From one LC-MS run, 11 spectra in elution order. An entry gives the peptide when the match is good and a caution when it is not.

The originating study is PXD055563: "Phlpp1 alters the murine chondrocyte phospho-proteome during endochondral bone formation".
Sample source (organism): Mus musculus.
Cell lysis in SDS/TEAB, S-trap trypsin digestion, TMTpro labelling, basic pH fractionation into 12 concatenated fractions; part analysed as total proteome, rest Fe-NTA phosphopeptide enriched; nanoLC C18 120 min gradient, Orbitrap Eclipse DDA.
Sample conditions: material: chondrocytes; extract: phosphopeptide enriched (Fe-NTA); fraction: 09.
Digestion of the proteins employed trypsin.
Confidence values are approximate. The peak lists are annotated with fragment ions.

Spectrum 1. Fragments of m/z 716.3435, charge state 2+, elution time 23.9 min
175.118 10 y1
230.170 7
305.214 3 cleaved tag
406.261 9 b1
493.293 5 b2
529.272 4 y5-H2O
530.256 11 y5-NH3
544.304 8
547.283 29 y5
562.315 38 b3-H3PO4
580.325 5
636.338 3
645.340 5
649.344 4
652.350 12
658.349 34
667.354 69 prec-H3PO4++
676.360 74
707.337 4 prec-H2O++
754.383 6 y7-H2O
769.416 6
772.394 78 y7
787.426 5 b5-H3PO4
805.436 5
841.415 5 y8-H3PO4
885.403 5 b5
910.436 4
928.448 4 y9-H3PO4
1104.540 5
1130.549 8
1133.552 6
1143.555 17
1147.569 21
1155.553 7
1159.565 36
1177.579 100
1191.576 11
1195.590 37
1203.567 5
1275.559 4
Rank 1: [+304.2071]-TSS[+79.9663]PQPSTSR - 99%
Organism: Mus musculus

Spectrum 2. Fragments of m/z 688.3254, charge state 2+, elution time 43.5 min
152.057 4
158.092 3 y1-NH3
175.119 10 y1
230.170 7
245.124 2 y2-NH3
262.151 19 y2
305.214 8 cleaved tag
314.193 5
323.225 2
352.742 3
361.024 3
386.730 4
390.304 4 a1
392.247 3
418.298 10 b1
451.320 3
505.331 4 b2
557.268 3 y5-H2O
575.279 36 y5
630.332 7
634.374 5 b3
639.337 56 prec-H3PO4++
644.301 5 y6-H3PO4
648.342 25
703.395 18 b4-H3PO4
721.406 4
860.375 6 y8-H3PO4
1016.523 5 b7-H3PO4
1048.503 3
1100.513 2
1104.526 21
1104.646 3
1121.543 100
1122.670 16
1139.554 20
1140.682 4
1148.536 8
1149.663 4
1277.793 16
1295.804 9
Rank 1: [+304.2071]-LSES[+79.9663]PSESR - 95%
Organism: Mus musculus

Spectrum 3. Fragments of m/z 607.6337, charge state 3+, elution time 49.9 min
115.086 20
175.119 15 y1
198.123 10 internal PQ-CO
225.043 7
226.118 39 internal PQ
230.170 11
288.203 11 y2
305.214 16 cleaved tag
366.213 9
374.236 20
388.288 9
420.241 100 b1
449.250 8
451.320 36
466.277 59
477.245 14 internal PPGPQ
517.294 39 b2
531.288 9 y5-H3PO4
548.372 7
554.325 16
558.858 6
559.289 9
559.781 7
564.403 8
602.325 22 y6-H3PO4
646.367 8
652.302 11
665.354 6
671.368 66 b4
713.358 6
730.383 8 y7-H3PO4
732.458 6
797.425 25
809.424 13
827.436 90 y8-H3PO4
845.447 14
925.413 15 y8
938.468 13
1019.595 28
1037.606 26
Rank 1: [+304.2071]-DPPGPQPQASSS[+79.9663]IR - 40%; else [+304.2071]-DPPGPQPQASS[+79.9663]SIR - 30%; else [+304.2071]-DPPGPQPQAS[+79.9663]SSIR - 30%
Organism: Mus musculus

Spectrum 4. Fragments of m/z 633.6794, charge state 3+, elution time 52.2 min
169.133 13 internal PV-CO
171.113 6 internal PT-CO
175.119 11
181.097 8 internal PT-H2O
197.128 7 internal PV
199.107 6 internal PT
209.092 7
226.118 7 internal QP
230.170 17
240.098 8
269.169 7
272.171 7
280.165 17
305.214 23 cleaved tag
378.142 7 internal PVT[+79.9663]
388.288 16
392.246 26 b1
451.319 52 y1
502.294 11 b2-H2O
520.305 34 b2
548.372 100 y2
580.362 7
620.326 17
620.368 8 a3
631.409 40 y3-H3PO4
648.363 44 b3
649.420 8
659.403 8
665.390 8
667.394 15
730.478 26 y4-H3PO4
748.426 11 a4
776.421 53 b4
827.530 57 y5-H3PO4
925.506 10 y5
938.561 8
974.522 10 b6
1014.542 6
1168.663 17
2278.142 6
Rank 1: [+304.2071]-SQQQPTPVT[+79.9663]PK[+304.2071] - 99%
Organism: Mus musculus

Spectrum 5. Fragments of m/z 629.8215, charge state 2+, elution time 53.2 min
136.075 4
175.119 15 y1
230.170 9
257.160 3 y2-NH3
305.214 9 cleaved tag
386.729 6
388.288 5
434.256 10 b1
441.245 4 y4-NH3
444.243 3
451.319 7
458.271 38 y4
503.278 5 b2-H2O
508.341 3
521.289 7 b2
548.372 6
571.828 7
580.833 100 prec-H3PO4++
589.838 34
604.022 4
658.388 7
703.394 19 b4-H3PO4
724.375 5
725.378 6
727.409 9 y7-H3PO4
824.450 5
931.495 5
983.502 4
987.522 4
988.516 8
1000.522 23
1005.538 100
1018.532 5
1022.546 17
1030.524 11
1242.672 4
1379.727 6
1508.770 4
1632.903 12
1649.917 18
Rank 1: [+304.2071]-ESLS[+79.9663]PSVR - 85%; else [+304.2071]-ES[+79.9663]LSPSVR - 10%
Organism: Mus musculus

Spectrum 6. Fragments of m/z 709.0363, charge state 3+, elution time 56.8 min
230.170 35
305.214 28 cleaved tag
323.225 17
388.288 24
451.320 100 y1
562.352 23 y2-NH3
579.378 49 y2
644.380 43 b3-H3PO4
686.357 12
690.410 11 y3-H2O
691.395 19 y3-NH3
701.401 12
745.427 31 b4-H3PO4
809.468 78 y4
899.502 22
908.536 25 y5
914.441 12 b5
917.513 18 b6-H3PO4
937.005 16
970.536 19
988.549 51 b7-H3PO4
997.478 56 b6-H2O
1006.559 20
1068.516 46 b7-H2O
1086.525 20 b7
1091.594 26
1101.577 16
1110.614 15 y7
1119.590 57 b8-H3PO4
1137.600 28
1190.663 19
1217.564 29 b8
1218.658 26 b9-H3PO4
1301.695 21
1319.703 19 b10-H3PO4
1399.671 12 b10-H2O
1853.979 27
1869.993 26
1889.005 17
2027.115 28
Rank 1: [+304.2071]-RNS[+79.9663]TATAMVTEQK[+304.2071] - 85%; else [+304.2071]-RNST[+79.9663]ATAMVTEQK[+304.2071] - 15%
Organism: Mus musculus

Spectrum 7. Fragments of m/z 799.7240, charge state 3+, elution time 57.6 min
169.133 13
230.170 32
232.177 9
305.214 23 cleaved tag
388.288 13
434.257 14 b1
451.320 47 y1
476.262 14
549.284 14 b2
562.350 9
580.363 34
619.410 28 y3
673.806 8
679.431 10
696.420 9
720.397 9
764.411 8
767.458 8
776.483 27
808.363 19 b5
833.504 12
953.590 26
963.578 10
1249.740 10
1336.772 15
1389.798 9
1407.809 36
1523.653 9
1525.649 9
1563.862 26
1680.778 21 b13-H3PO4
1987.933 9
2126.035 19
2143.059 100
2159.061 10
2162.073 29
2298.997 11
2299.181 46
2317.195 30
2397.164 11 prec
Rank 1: [+304.2071]-EDSGDAETQAFRS[+79.9663]PAK[+304.2071] - 85%
Organism: Mus musculus

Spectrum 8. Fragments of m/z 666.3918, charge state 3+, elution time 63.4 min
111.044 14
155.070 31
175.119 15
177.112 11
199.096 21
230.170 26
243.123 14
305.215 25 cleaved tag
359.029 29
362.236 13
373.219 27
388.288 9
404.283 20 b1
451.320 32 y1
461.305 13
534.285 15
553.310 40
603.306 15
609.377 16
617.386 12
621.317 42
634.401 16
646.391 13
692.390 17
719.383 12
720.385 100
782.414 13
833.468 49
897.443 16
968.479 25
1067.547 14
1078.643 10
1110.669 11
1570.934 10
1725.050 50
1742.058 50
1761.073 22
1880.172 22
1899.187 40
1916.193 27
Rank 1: [+304.2071]-VNAS[+79.9663]ASSLK[+304.2071]K[+304.2071] - 35%; else [+304.2071]-VNASAS[+79.9663]SLK[+304.2071]K[+304.2071] - 15%; else [+304.2071]-VNASASS[+79.9663]LK[+304.2071]K[+304.2071] - 10%

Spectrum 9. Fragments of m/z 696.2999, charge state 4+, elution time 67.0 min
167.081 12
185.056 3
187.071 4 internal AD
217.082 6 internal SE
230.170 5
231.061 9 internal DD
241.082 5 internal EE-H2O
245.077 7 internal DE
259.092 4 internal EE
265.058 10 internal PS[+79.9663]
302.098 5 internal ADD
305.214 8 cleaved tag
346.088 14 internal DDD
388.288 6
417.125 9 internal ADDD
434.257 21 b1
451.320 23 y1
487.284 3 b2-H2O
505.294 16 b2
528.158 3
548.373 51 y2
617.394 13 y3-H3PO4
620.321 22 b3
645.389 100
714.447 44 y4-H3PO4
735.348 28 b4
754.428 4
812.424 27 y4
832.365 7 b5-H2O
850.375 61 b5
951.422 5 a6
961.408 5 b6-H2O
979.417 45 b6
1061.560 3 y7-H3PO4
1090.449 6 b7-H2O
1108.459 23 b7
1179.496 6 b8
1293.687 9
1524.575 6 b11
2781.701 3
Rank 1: [+304.2071]-EADDDEEADDDVSEMPS[+79.9663]PK[+304.2071] - 99%
Organism: Mus musculus

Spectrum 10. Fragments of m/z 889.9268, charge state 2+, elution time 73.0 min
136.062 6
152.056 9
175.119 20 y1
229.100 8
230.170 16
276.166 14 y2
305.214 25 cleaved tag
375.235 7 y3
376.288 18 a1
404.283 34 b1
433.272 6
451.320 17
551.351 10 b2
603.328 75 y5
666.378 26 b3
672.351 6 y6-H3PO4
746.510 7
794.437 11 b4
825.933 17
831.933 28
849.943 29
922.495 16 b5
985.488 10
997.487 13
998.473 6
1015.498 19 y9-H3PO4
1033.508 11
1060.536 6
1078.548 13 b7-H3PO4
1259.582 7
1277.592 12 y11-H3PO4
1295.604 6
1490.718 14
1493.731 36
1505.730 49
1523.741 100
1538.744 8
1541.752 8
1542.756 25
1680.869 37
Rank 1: [+304.2071]-VFDQQSS[+79.9663]PMVTR - 98%
Organism: Mus musculus

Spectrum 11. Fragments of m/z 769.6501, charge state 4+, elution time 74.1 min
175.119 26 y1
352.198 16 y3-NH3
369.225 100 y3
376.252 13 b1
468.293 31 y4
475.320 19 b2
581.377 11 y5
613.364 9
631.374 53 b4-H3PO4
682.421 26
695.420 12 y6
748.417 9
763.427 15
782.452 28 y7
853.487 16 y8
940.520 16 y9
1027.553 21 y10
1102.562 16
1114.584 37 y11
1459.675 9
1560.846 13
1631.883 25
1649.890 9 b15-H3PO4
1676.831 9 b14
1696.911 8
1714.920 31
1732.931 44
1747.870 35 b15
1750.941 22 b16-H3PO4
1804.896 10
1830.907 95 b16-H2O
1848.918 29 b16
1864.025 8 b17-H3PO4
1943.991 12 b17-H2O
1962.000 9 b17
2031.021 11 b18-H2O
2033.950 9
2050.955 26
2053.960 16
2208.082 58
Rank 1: [+304.2071]-AVSS[+79.9663]PPTSPRPGSAATISSSASNIVPPR - 70%; else [+304.2071]-AVS[+79.9663]SPPTSPRPGSAATISSSASNIVPPR - 20%
Organism: Mus musculus